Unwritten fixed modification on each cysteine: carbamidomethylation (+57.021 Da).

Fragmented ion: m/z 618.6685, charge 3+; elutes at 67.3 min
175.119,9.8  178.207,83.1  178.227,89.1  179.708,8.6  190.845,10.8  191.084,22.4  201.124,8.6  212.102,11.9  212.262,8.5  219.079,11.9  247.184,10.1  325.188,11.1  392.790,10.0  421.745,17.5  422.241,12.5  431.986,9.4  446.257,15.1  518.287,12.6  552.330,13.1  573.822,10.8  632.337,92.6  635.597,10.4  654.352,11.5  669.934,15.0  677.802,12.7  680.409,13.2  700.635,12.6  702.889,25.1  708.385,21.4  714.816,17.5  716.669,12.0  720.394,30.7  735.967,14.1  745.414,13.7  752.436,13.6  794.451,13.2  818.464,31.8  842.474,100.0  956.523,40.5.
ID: MSPVK[GG]QLNPINLTER
Certainty: 0.99
Lower-ranked matches: none close
Modifications: a diglycine remnant of ubiquitin on K5
Calculated mass: 1852.9829 Da
Error: +0.4 ppm
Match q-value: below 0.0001
Source protein: RNA 3'-terminal phosphate cyclase (RTCA, O00442)
Residues: 172-186
Protein's organism: Homo sapiens
Neutral mass: 1852.984 Da
Residues whose order the peaks leave open: M1-S2, P3-V4, K5-L7, L12-E14
Annotated peaks:
y1 175.119
a2 191.084
internal-NP 212.102
b2 219.079
internal-LNP 325.188
y7 2+ 421.745
y4 518.287
y5 632.337
internal-PVK[GG]QL 680.409
y11 2+ 720.394
y6 745.414
internal-PVK[GG]QLN 794.451
y13 2+ 818.464
y7 842.474
y8 956.523

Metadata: Sample from Homo sapiens. Peptides were generated by digestion with trypsin. MS2 spectra: HCD, acquired on Orbitrap Fusion Lumos.